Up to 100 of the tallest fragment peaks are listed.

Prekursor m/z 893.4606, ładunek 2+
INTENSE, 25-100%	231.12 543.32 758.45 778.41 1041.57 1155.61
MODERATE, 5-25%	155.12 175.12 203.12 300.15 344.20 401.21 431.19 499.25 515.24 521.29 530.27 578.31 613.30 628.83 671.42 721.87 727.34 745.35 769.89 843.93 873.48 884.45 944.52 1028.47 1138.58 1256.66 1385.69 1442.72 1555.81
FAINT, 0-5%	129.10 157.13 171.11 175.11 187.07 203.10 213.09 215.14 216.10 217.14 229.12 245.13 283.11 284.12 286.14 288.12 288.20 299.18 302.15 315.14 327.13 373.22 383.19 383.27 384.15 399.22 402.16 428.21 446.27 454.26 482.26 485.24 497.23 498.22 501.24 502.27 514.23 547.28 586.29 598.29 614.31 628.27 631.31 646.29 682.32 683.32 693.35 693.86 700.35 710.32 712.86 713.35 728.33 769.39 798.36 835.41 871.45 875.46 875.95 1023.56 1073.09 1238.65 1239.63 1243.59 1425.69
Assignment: VMLGETNPADSKPGTIR (secure)
Modified residues: none | Formula: C75H128N22O26S | Bond coverage: 15 of 16 | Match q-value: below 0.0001 | Measured neutral mass: 1784.907 Da | Residues the ladder does not order: G14-T15
Ions assigned: 171.11 is int. LG, 175.12 is y1, 187.07 is int. GE, 203.12 is a2, 215.14 is int. TI, 216.10 is int. TN, 217.14 is int. ML-28, 231.12 is b2, 245.13 is int. ML, 284.12 is int. PAD, 288.12 is int. GET, 288.20 is y2, 300.15 is int. LGE, 302.15 is int. MLG, 344.20 is b3, 402.16 is int. GETN, 431.19 is int. MLGE, 446.27 is y4, 499.25 is int. PADSK, 502.27 is a5, 521.29 is y10^2+, 530.27 is b5, 543.32 is y5, 578.31 is y11^2+, 613.30 is b6-18, 628.83 is y12^2+, 631.31 is b6, 671.42 is y6, 693.35 is y13^2+, 712.86 is y14-18^2+, 713.35 is y14-17^2+, 721.87 is y14^2+, 727.34 is b7-18, 728.33 is b7-17, 745.35 is b7, 758.45 is y7, 769.89 is y15-17^2+, 778.41 is y15^2+, 835.41 is y16-17^2+, 843.93 is y16^2+, 873.48 is y8, 884.45 is precursor-18^2+, 944.52 is y9, 1023.56 is y10-18, 1028.47 is b10, 1041.57 is y10, 1138.58 is y11-17, 1155.61 is y11, 1238.65 is y12-18, 1239.63 is y12-17, 1243.59 is b12, 1256.66 is y12, 1385.69 is y13, 1425.69 is y14-17, 1442.72 is y14, 1555.81 is y15

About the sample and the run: Species in the dataset: Homo sapiens and Mus musculus. Peptides were produced with trypsin as the protease. The mass spectrometer used for acquisition was Q Exactive.